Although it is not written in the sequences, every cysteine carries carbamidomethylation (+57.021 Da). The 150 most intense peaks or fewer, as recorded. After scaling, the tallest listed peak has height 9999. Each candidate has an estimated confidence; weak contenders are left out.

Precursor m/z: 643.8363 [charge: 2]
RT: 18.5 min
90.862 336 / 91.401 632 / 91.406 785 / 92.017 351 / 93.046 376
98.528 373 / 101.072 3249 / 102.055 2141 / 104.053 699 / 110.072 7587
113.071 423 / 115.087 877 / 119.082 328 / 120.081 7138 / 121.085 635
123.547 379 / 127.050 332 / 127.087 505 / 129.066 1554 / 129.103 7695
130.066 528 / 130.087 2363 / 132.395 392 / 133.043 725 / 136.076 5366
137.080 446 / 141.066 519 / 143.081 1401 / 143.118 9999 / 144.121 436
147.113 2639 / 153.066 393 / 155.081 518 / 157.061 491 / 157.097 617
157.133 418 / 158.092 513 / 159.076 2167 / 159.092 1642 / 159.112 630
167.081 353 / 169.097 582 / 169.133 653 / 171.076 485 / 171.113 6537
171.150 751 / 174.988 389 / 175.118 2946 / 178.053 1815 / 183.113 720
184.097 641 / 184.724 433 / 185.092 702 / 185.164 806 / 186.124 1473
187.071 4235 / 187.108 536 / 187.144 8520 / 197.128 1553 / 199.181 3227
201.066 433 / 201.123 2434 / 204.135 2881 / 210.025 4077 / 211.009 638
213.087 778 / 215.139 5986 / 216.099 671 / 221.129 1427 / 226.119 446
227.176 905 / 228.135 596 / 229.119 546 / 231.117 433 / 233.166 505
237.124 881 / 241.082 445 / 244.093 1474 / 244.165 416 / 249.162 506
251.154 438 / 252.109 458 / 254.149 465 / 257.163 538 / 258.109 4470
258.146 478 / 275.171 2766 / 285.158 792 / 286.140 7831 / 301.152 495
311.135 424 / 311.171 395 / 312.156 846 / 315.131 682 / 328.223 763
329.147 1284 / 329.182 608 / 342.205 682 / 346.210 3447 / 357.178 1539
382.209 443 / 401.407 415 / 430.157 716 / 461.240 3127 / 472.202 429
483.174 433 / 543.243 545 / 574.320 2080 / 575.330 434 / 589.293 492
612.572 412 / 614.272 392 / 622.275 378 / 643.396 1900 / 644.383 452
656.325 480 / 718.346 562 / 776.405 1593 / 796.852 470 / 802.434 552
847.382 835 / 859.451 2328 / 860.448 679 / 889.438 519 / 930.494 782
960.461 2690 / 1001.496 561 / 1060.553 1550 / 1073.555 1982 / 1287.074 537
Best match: VADAAGDLLDAAGK [secure]
Modified residues: none | Elemental formula: C54H91N15O21 | Monoisotopic mass: 1285.6514 Da | Precursor mass error: +5.2 ppm | Share of listed intensity explained: 37% | Bond coverage: 11 of 13 | Protein: Nodulin-related protein 1 (LOC100813859, C6TMA8) | Position in protein: 46-59 | Order not fixed by the main ion series: V1-A2, D7-L8
Peak identities: 143.118 -> a2 | 286.140 -> b3 | 129.103 -> y1-H2O | 171.113 -> b2 | 258.109 -> int(ADA) | 346.210 -> y4 | 461.240 -> y5 | 204.135 -> y2 | 275.171 -> y3 | 147.113 -> y1 | 130.087 -> y1-NH3 | 859.451 -> y9 | 574.320 -> y6 | 357.178 -> b4 | 244.093 -> int(AGD) | 186.124 -> y2-H2O | 329.147 -> int(ADAA) | 930.494 -> y10 | 315.131 -> int(DAAG) | 342.205 -> int(DLL) | 860.448 -> y9 isotope | 329.182 -> y4-NH3 | 802.434 -> y8 | 257.163 -> y3-H2O | 187.108 -> y2-NH3 | 258.146 -> a3 | 144.121 -> a2 isotope

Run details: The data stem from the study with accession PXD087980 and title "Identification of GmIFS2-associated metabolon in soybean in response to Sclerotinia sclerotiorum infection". The sample was prepared from Glycine max. The sample: strain: Williams 82; material: stem; genotype: GmIFS2-YFP transgenic; treatment: Sclerotinia sclerotiorum infection; extract: anti-GFP co-immunoprecipitation. Protease for the digest: trypsin. The peptides were measured on Q Exactive.